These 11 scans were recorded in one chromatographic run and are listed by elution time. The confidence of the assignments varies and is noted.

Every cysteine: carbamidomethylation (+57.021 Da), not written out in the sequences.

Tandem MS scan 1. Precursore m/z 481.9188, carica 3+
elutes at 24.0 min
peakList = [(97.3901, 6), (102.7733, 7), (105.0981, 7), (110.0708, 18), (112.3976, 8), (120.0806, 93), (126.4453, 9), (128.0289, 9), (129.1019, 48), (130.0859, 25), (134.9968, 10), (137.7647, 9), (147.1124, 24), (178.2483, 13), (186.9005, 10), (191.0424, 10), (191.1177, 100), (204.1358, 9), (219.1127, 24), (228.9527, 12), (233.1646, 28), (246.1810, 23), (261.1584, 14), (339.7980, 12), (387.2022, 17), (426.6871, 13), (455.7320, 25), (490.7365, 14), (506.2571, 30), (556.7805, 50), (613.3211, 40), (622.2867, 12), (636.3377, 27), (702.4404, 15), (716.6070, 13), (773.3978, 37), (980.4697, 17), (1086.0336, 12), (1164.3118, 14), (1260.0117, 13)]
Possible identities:
1. AFITTHHGM(+31.99)GLVK 85%
2. something else 15%
Error: +0.4 ppm
Assigned peaks: a2 (191.1177) | immonium F (120.0806) | y10++ (556.7805) | y1-H2O (129.1019) | y11++ (613.3211) | y7 (773.3978) | y9++ (506.2571) | internal-FI-CO (233.1646) | y6 (636.3377) | y8++ (455.7320) | y1-NH3 (130.0859) | y1 (147.1124) | b2 (219.1127) | y2 (246.1810) | immonium H (110.0708) | y7++ (387.2022) | internal-FI (261.1584)

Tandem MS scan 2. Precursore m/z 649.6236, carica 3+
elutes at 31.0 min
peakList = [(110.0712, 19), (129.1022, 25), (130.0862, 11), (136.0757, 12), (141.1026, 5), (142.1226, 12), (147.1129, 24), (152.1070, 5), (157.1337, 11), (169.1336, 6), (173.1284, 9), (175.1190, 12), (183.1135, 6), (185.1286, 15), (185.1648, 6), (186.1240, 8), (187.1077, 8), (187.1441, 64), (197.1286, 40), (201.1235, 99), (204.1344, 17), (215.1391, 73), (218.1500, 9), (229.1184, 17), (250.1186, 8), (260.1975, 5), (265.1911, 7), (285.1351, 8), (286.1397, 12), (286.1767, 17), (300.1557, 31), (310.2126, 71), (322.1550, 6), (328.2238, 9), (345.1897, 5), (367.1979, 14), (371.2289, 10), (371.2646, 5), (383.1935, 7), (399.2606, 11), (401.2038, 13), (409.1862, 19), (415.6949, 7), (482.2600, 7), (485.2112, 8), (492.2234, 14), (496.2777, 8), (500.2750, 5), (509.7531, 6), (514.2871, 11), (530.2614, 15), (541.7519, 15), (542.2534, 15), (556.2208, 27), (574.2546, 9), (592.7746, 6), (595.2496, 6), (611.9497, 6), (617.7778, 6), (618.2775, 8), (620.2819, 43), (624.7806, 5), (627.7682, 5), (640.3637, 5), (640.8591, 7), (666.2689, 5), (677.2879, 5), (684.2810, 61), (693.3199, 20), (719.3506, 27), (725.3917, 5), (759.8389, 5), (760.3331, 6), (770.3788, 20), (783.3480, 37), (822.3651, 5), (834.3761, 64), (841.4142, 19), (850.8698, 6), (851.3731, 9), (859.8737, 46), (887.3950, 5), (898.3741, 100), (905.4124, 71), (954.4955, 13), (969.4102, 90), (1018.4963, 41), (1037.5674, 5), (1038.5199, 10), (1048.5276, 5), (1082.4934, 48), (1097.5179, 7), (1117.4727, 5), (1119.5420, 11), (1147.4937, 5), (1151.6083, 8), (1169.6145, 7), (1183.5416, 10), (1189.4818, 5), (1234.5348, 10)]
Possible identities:
1. DLGEFHTSSE(+14.02)HYYYGK 55%
2. DLGE(+14.02)FHTSSEHYYYGK 30%
3. something else 15%
These differ only in where the modification sits.
Assigned peaks (first sequence): a2 (201.1235) | y14++ (859.8737) | internal-LGE (300.1557) | y1-H2O (129.1022) | y1 (147.1129) | y5 (693.3199) | immonium H (110.0712) | b2 (229.1184) | y2 (204.1344) | y4 (530.2614) | y3 (367.1979) | immonium Y (136.0757) | b3 (286.1397) | y1-NH3 (130.0862) | y14-H2O++ iso1 (851.3731) | y9++ (574.2546) | y2-NH3 (187.1077) | y2-H2O (186.1240) | y6++ (415.6949) | y14-H2O++ (850.8698) | b8 (887.3950) | y10++ (624.7806) | b10 (1117.4727) | b11++ (627.7682) | y13-H2O++ (822.3651)

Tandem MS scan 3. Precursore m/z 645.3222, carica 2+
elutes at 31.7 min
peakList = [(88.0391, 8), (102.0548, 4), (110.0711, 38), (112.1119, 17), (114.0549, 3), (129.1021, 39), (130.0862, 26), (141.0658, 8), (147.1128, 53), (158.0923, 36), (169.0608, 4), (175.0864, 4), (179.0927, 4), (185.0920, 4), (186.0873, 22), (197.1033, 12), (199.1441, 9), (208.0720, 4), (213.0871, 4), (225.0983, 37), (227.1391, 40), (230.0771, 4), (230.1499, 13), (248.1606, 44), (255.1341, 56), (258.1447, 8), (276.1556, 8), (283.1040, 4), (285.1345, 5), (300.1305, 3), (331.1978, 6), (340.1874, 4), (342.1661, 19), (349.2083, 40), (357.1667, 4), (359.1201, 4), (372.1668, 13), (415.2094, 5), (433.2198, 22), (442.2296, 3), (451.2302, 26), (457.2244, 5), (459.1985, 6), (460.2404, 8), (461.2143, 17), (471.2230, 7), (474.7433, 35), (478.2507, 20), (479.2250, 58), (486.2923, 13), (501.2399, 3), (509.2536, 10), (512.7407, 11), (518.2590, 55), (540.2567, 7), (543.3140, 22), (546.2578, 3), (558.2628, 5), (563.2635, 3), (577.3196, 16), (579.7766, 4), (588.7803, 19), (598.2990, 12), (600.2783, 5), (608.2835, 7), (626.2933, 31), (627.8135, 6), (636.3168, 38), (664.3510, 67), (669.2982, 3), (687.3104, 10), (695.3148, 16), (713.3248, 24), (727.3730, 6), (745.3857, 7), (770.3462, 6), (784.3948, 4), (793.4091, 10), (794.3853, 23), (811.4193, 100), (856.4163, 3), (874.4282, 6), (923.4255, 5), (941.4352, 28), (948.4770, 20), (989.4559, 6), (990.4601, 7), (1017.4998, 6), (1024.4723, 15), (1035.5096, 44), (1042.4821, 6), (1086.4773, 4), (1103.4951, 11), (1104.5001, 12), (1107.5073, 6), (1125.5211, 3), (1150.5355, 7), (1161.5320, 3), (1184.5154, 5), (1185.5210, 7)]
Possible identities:
1. (+26.02)-IDSHFSVETTK 90%
Error: -0.1 ppm
Assigned peaks: y7 (811.4193) | y6 (664.3510) | b4 (479.2250) | b2 (255.1341) | y9++ (518.2590) | y1 (147.1128) | y9 (1035.5096) | y2 (248.1606) | y3 (349.2083) | a2 (227.1391) | y1-H2O (129.1021) | parent-H2O++ (636.3168) | immonium H (110.0711) | internal-SH (225.0983) | y8++ (474.7433) | b5 (626.2933) | b8 (941.4352) | a4 (451.2302) | y1-NH3 (130.0862) | b6 (713.3248) | b7-H2O (794.3853) | y4 (478.2507) | y8 (948.4770) | b3 (342.1661) | a1 (112.1119) | b4-H2O (461.2143) | b6-H2O (695.3148) | y5 (577.3196) | b9-H2O (1024.4723) | y2-H2O (230.1499) | internal-SHF (372.1668) | internal-SH-CO (197.1033) | a5 (598.2990) | b9-H2O++ (512.7407) | y7-H2O (793.4091) | y9-H2O++ (509.2536) | immonium D (88.0391) | y4-H2O (460.2404) | b5-H2O (608.2835) | b8++ (471.2230) | y10 (1150.5355) | b9 (1042.4821) | y9-H2O (1017.4998) | internal-SHFS (459.1985) | y3-H2O (331.1978) | internal-HF (285.1345) | b8-H2O (923.4255) | b6++ (357.1667) | immonium E (102.0548) | b10-H2O++ (563.2635) | b10-H2O (1125.5211)

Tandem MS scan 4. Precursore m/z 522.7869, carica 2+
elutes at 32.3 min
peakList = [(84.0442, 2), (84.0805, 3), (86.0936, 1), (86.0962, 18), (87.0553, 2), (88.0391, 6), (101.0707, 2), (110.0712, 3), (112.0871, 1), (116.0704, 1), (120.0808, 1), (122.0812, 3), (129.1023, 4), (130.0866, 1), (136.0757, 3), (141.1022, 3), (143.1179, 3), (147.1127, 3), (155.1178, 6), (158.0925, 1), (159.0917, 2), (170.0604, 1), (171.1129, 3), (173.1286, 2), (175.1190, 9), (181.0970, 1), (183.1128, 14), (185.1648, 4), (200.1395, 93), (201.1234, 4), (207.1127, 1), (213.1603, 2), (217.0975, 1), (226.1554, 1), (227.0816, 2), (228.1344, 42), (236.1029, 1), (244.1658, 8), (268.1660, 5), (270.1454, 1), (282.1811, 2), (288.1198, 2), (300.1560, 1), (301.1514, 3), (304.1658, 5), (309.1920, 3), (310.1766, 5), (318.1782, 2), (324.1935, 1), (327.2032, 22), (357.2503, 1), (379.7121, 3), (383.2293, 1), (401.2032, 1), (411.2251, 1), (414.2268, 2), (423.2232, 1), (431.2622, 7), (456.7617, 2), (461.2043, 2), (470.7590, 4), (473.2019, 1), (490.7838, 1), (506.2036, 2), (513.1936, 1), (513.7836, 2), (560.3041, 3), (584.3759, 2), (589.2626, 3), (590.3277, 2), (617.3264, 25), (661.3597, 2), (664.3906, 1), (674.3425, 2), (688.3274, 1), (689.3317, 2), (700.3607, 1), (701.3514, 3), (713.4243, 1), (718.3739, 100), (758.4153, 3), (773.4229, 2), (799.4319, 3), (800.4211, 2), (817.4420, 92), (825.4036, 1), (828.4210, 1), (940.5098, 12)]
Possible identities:
1. NLVTGELE(+14.02)R 90%
Error: -1.8 ppm
Assigned peaks: y6 (718.3739) | a2 (200.1395) | y7 (817.4420) | b2 (228.1344) | y5 (617.3264) | b3 (327.2032) | immonium L/I (86.0962) | internal-VT-H2O (183.1128) | y1 (175.1190) | y3 (431.2622) | b3-NH3 (310.1766) | internal-VT (201.1234) | internal-LV-CO (185.1648) | y7-H2O (799.4319) | y4 (560.3041) | y6-NH3 (701.3514) | b3-H2O (309.1920) | y2-NH3 (301.1514) | internal-VT-CO (173.1286) | y2 (318.1782) | parent-H2O++ (513.7836) | internal-TGE (288.1198) | a1 (87.0553) | internal-LV (213.1603) | y7-NH3 (800.4211) | immonium E-H2O (84.0442) | y8-H2O++ (456.7617) | y6-H2O (700.3607) | internal-GEL (300.1560) | immonium R-NH3 (112.0871) | internal-TGEL (401.2032) | b4-NH3 (411.2251) | y1-NH3 (158.0925)

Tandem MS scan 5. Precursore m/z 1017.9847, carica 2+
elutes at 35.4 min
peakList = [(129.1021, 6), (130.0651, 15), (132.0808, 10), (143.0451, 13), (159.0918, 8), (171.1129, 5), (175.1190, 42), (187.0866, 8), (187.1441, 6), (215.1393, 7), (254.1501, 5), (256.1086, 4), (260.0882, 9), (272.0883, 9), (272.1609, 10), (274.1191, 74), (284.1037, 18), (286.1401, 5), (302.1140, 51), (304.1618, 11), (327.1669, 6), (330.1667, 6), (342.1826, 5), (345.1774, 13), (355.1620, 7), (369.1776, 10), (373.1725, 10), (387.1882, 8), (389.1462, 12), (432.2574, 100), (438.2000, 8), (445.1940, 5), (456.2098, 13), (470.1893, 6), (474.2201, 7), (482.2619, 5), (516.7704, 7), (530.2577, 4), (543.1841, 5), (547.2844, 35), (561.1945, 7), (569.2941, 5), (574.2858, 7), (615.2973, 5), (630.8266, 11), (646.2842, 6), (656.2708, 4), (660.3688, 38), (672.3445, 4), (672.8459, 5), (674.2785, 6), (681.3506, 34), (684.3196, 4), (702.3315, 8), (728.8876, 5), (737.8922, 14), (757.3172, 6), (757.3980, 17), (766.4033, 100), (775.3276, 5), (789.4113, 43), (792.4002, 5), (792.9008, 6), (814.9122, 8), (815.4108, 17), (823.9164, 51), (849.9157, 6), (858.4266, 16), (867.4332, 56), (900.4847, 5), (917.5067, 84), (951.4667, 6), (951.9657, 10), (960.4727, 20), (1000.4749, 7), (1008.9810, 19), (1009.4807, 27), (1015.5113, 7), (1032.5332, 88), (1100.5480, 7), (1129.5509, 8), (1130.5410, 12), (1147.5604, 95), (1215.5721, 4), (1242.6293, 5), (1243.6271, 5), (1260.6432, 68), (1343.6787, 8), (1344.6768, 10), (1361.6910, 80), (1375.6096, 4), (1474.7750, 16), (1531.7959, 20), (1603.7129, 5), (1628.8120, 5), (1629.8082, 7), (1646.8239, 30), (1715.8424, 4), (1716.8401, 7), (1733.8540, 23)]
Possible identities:
1. DWSN(+0.98)GLTLDDKEIDKER 99%
Error: +0.3 ppm
Assigned peaks: y3 (432.2574) | y13++ (766.4033) | y9 (1147.5604) | y8 (1032.5332) | y7 (917.5067) | y11 (1361.6910) | a2 (274.1191) | y10 (1260.6432) | y15++ (867.4332) | y14++ (823.9164) | b2 (302.1140) | y6 (789.4113) | y1 (175.1190) | y5 (660.3688) | y4 (547.2844) | y11++ (681.3506) | y14 (1646.8239) | parent-NH3++ (1009.4807) | y15 (1733.8540) | y13 (1531.7959) | y16++ (960.4727) | parent-H2O++ (1008.9810) | b2-H2O (284.1037) | y13-H2O++ (757.3980) | y14-NH3++ (815.4108) | y12 (1474.7750) | y15-H2O++ (858.4266) | y12++ (737.8922) | y9-NH3 (1130.5410) | b3 (389.1462) | y2 (304.1618) | y10++ (630.8266) | y16-NH3++ (951.9657) | internal-GLT (272.1609) | y11-NH3 (1344.6768) | internal-DKE (373.1725) | internal-SN(+0.98)G (260.0882) | immonium W (159.0918) | y11-H2O (1343.6787) | y14-H2O++ (814.9122) | internal-N(+0.98)GLT (387.1882) | y9-H2O (1129.5509) | y9++ (574.2858) | internal-LT (215.1393) | y14-NH3 (1629.8082) | y15-NH3 (1716.8401) | y8++ (516.7704) | y8-NH3 (1015.5113) | internal-DKE-H2O (355.1620) | b5 (561.1945) | b7-H2O (757.3172) | b6 (674.2785) | internal-LT-CO (187.1441) | internal-TLD (330.1667) | a6 (646.2842) | y16-H2O++ (951.4667) | y10-NH3 (1243.6271) | b5-H2O (543.1841) | internal-GL (171.1129) | internal-GLT-H2O (254.1501) | internal-TLDD (445.1940) | y10-H2O (1242.6293) | b7 (775.3276) | y14-H2O (1628.8120) | b14 (1603.7129) | y7-NH3 (900.4847) | y11-H2O++ iso1 (672.8459) | y12-H2O++ (728.8876) | internal-N(+0.98)GL (286.1401) | y4-NH3 (530.2577) | y11-H2O++ (672.3445) | y15-H2O (1715.8424) | b6-H2O (656.2708) | b12 (1375.6096)

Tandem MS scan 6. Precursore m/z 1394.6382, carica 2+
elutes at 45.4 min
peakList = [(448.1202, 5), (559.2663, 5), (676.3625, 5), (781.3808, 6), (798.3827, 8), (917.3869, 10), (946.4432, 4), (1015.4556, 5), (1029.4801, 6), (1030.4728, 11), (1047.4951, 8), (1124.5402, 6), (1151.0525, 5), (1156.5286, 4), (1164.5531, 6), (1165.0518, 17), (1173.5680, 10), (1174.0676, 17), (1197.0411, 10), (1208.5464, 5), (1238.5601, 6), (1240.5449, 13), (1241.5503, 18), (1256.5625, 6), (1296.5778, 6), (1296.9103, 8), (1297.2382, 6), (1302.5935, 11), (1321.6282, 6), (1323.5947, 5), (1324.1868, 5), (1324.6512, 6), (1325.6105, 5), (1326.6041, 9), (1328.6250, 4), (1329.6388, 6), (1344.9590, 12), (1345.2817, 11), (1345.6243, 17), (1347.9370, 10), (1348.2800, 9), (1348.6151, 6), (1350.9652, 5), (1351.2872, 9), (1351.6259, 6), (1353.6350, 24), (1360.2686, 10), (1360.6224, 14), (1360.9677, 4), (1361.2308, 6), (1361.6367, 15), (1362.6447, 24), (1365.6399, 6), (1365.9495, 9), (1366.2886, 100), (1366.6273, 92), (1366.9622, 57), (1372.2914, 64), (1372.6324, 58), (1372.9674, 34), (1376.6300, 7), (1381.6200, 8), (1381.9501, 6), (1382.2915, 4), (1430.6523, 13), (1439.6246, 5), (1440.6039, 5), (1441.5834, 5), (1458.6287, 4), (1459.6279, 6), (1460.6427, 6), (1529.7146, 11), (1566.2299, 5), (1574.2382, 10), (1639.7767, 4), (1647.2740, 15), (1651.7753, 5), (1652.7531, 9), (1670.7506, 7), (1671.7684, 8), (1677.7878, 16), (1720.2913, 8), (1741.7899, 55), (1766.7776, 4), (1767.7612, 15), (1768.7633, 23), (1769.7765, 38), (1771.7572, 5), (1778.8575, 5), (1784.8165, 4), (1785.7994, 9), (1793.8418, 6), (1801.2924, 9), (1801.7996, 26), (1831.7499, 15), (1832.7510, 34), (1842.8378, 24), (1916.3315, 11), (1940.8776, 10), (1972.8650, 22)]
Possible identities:
1. QMLSGIQGMTPDVQNMM(+31.99)LSSIATM(+15.99)R 15%
2. QMLSGIQGMTPDVQNM(+31.99)MLSSIATM(+15.99)R 10%
3. QMLSGIQGMTPDVQNM(+31.99)MLSSLATM(+15.99)R 10%
4. QMLSGIQGMTPDVQNM(+31.99)M(+15.99)LSSIATMR 5%
5. something else 60%
Assigned peaks (first sequence): y15 (1741.7899) | parent-CH4SO++ (1362.6447) | y16 (1842.8378) | b12-H2O (1241.5503) | y21++ (1165.0518) | y15-CH4SO (1677.7878) | y12 (1430.6523) | y11 (1302.5935) | b10-NH3 (1030.4728) | y13 (1529.7146) | b10 (1047.4951) | b8-NH3 (798.3827) | y24-H2O++ (1321.6282) | y23-NH3++ (1256.5625) | y10-CH4SO (1124.5402) | b10-H2O (1029.4801) | y7 (781.3808) | y22++ (1208.5464) | y21-NH3++ (1156.5286) | b9 (946.4432)

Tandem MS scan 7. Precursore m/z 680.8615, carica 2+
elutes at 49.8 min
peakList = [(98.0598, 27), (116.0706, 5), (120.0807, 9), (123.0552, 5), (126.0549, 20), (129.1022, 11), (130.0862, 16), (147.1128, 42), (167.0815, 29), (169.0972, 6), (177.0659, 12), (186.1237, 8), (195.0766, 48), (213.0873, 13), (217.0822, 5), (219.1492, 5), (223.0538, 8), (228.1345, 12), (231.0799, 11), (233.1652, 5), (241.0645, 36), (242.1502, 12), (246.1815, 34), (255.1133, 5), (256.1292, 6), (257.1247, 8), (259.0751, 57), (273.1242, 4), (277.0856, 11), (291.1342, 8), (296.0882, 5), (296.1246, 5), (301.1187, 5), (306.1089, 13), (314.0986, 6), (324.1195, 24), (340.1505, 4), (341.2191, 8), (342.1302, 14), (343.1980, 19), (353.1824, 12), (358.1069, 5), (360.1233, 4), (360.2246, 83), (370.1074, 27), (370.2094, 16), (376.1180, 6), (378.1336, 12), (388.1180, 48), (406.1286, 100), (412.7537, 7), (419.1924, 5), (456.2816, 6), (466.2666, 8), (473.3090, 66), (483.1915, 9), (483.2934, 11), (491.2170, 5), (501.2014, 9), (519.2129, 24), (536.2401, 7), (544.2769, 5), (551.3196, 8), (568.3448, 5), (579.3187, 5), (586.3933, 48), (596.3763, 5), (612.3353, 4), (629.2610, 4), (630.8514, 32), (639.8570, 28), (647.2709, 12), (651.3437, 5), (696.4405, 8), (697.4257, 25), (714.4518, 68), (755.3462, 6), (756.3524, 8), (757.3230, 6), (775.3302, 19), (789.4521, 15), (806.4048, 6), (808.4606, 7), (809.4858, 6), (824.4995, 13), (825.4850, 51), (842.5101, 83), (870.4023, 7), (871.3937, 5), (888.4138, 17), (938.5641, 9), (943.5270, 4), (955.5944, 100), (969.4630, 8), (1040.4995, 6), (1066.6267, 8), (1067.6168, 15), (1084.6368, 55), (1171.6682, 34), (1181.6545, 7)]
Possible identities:
1. (+42.01)-M(+15.99)SELQQLLNVK 90%
Error: +1.2 ppm
Assigned peaks: y8 (955.5944) | b3 (406.1286) | y3 (360.2246) | y7 (842.5101) | y6 (714.4518) | y4 (473.3090) | b2-H2O (259.0751) | y9 (1084.6368) | y7-NH3 (825.4850) | b3-H2O (388.1180) | y5 (586.3933) | y1 (147.1128) | y2 (246.1815) | y10 (1171.6682) | y6-NH3 (697.4257) | b4 (519.2129) | b6 (775.3302) | y3-NH3 (343.1980) | b7 (888.4138) | y1-NH3 (130.0862) | internal-LQQ (370.2094) | y9-NH3 (1067.6168) | b3-CH4SO (342.1302) | b2-CH4SO (213.0873) | b5 (647.2709) | a3 (378.1336) | internal-LN (228.1345) | internal-LQ (242.1502) | internal-LQQL (483.2934) | y1-H2O (129.1022) | b2 (277.0856) | b4-H2O (501.2014) | y8-NH3 (938.5641) | internal-QQ (257.1247) | y9-H2O (1066.6267) | internal-LLN (341.2191) | b7-H2O (870.4023) | b6-H2O (757.3230) | y4-NH3 (456.2816) | a4 (491.2170) | internal-SE (217.0822) | b7-NH3 (871.3937) | b5-H2O (629.2610)

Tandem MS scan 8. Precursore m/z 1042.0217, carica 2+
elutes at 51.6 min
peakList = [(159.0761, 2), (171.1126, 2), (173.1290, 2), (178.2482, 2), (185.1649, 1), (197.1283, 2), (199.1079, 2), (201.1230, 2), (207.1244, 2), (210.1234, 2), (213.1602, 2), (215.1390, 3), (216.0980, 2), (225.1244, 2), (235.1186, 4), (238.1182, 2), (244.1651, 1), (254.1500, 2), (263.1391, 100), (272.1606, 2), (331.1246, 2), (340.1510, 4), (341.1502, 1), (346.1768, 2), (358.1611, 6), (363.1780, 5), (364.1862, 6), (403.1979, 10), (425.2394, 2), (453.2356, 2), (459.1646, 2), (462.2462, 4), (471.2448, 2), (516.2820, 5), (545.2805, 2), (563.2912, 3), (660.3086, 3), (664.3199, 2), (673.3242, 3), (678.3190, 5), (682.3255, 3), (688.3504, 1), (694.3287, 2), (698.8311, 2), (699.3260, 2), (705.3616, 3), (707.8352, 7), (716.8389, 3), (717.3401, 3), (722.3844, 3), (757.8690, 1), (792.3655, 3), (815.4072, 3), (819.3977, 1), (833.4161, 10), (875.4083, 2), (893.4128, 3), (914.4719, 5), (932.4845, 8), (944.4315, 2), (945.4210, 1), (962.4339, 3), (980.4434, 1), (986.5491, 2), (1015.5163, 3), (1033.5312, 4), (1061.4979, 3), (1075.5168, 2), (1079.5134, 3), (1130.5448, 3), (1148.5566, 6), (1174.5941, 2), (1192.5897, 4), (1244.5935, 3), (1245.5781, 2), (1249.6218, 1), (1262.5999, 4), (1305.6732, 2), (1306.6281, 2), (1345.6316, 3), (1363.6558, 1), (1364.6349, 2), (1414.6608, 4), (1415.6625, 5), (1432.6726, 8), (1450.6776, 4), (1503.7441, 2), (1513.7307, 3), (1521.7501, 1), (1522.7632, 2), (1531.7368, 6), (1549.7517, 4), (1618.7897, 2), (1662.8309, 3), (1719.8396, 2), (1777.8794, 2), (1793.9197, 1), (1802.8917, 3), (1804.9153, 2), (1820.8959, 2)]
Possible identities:
1. ELDLPHQVTDNTSVLGTPF 99%
Error: +0.9 ppm
Cleavage: one end was not made by the enzyme
Assigned peaks: y2 (263.1391) | y4-H2O (403.1979) | b7 (833.4161) | b8 (932.4845) | b13-H2O (1432.6726) | b14-H2O (1531.7368) | b10 (1148.5566) | b3 (358.1611) | y3 (364.1862) | b8-H2O (914.4719) | internal-PHQVTD (678.3190) | internal-PHQ (363.1780) | y5-H2O (516.2820) | b13 (1450.6776) | b11 (1262.5999) | b3-H2O (340.1510) | b9 (1033.5312) | b14 (1549.7517) | internal-PH (235.1186) | internal-PHQV (462.2462) | b6 (705.3616) | b17-H2O (1802.8917) | b13-H2O++ iso1 (717.3401) | b7-H2O (815.4072) | b10-H2O (1130.5448) | b9-H2O (1015.5163) | internal-PHQVT (563.2912) | b15 (1662.8309) | b12-H2O++ (673.3242) | b13-H2O++ (716.8389) | b12++ (682.3255) | b12-H2O (1345.6316) | b11-H2O (1244.5935) | a2 (215.1390) | b17 (1820.8959) | b16 (1719.8396) | y3-H2O (346.1768) | b2-H2O (225.1244) | internal-PH-CO (207.1244) | internal-GT (159.0761) | b11-NH3 (1245.5781) | internal-NT (216.0980) | internal-VT (201.1230) | internal-VT-CO (173.1290) | internal-TP (199.1079) | b4 (471.2448) | b4-H2O (453.2356) | a14 iso1 (1522.7632) | internal-LGT (272.1606) | internal-VL (213.1602) | internal-LGT-H2O (254.1500) | internal-LG (171.1126) | internal-TDN (331.1246) | internal-VL-CO (185.1649) | b12 (1363.6558) | a14 (1521.7501)

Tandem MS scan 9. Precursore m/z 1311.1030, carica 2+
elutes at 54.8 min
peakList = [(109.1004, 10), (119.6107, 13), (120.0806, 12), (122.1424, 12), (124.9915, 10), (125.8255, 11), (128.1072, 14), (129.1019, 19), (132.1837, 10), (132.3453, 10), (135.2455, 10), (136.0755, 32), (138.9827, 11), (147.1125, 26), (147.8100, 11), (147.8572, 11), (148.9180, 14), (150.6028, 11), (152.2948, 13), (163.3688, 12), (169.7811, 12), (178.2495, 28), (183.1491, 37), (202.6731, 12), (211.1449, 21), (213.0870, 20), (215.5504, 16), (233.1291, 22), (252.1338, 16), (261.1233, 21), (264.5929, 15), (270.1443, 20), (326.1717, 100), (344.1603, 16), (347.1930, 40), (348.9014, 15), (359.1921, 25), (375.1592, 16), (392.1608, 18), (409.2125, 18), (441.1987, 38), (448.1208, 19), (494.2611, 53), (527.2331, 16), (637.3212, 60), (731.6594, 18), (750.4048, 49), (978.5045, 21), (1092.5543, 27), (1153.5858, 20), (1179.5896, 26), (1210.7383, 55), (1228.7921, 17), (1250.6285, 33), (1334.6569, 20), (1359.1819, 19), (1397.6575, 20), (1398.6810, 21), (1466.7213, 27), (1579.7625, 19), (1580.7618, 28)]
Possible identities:
1. LYDPLDTENYM(+15.99)ASNDLLE(+14.02)FAEK 40%
2. something else 60%
Assigned peaks: internal-DPL (326.1717) | y5 (637.3212) | y4 (494.2611) | y6 (750.4048) | y3 (347.1930) | internal-DPLD (441.1987) | y11 (1250.6285) | immonium Y (136.0755) | y9 (1092.5543) | y1 (147.1125) | y10 (1179.5896) | y8 (978.5045) | y12 (1397.6575) | y1-H2O (129.1019) | immonium F (120.0806)

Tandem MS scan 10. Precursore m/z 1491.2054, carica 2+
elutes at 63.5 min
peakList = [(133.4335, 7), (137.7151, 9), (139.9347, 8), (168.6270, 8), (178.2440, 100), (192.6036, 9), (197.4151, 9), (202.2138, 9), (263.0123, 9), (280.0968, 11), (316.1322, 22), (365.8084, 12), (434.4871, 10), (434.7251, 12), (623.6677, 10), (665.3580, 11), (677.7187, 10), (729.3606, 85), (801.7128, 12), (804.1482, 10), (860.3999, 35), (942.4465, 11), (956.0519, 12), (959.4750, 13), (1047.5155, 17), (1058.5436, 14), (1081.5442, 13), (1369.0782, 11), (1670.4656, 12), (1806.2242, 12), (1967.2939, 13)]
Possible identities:
1. (+42.01)-AAMVSNLMVVLCSESATQPVVNSGTLNM(+15.99) 40%
2. something else 60%
Assigned peaks: b7 (729.3606) | b8 (860.3999) | b3 (316.1322) | y10 (1047.5155) | b10 (1058.5436) | b9 (959.4750) | y2 (280.0968) | b9-NH3 (942.4465)

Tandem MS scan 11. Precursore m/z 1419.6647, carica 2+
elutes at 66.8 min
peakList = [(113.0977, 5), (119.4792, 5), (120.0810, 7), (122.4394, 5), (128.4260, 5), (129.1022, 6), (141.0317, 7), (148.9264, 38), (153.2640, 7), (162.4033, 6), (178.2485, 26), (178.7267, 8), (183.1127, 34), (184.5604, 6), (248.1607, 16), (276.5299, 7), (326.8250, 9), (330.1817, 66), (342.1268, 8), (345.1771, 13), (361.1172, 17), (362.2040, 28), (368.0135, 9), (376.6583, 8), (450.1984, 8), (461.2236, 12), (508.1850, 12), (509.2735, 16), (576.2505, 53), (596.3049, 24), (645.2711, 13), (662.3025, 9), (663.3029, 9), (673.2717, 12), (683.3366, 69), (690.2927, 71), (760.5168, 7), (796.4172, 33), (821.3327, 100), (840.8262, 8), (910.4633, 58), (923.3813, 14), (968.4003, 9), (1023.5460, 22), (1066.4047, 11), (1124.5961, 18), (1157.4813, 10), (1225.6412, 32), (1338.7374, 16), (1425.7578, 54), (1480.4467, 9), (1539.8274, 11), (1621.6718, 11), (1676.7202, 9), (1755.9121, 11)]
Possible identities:
1. (+26.02)-VGFMDNMFDGCISLTTLNISSFNTK 90%
Error: +2.6 ppm
Assigned peaks: b7 (821.3327) | b6 (690.2927) | y6 (683.3366) | b3 (330.1817) | y8 (910.4633) | y13 (1425.7578) | b5 (576.2505) | b2 (183.1127) | y7 (796.4172) | y11 (1225.6412) | y3 (362.2040) | y5 (596.3049) | y9 (1023.5460) | y10 (1124.5961) | internal-MDN (361.1172) | y4 (509.2735) | y2 (248.1607) | y12 (1338.7374) | y3-NH3 (345.1771) | b6-NH3 (673.2717) | b4 (461.2236) | internal-FMDN (508.1850) | y16 (1755.9121) | b9-NH3 (1066.4047) | b8 (968.4003) | internal-SFNT (450.1984) | immonium F (120.0810) | y1-H2O (129.1022)

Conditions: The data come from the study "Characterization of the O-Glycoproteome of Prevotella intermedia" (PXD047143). The sample derives from Prevotella intermedia ATCC 25611 = DSM 20706. The protease here was trypsin. Tandem mass spectra were obtained on Orbitrap Fusion Lumos.